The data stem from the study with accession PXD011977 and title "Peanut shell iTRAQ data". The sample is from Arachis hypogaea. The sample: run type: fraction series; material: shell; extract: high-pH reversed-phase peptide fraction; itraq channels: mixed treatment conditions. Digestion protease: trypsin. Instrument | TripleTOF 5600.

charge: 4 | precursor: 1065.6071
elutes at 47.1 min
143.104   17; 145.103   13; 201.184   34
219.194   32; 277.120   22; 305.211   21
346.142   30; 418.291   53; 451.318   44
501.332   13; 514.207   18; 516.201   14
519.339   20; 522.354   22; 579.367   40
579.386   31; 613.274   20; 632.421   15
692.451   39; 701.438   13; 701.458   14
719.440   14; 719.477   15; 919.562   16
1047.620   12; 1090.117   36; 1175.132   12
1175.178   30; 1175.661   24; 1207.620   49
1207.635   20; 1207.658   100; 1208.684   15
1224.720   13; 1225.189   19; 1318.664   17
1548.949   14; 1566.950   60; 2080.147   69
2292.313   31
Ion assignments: {"y1 +K[iTRAQ8plex]": 451.32, "y2 +A": 522.35, "y3 +G": 579.39, "y4 +L": 692.45, "y9": 1207.66, "b1 +[iTRAQ8plex]-I": 418.29, "b2 +T": 519.34, "b3 +L": 632.42, "b6 +SVT": 919.56, "b7 +Q": 1047.62, "b9 +SK[iTRAQ8plex]": 1566.95, "b14": 2080.15, "b15++ +V": 1090.12, "b16 +I": 2292.31, "b17++ +G": 1175.18, "b18++ +V": 1224.72, "y10-NH3": 1318.66, "y20-NH3++": 1175.13, "b2-H2O": 501.33, "b4-H2O": 701.46, "b9-H2O": 1548.95, "internal PETGE": 514.21, "internal PETGEV": 613.27, "tag ion": 305.21}
Ranked matches:
  [iTRAQ8plex]-ITLSVTQSK[iTRAQ8plex]PETGEVIGVFESIQPSDTDLGAK[iTRAQ8plex] | almost certain, 99%
Modified residues: an iTRAQ 8-plex tag on the N-terminus, an iTRAQ 8-plex tag on K9 and an iTRAQ 8-plex tag on K32
Molecular formula: C167[13C]21H312N45[15N]3O62
Theoretical neutral mass: 4258.3352 Da
Error: +15.0 ppm
Neutral mass: 4258.399 Da